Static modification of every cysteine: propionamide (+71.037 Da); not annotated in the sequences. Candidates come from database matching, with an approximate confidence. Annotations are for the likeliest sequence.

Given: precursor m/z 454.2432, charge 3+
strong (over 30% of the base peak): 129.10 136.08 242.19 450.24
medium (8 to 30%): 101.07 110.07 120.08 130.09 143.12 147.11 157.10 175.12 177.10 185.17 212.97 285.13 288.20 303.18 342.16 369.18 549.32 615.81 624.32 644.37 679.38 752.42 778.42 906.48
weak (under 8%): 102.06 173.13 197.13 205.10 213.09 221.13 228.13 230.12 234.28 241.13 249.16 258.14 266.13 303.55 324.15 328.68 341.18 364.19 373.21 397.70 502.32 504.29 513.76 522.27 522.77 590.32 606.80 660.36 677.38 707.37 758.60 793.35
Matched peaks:
y1	175.12
y2	303.18
y3	450.24
y4	549.32
y5	677.38
y6	778.42
y7	906.48
y8++	522.27
y10++	624.32
y5-NH3	660.36
y8-NH3++	513.76
y10-NH3++	615.81
b7-H2O++	397.70
a2	143.12
GFH internal	342.16
imm(Q)	101.07
imm(H)	110.07
imm(F)	120.08
y8++ isotope	522.77
First choice: LGFHQTQVFQR, probability 99%
PTMs: none
Formula: C62H93N19O16
Calculated monoisotopic mass: 1359.7048 Da
Mass error: +2.2 ppm
Explained intensity: 35%
Organism: Bos taurus
Observed mass: 1359.708 Da

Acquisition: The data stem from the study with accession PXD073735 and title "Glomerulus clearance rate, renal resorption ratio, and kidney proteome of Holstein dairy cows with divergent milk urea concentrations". Sample origin: Bos taurus. Digestion was done with trypsin. Tandem mass spectra were obtained on Q Exactive HF.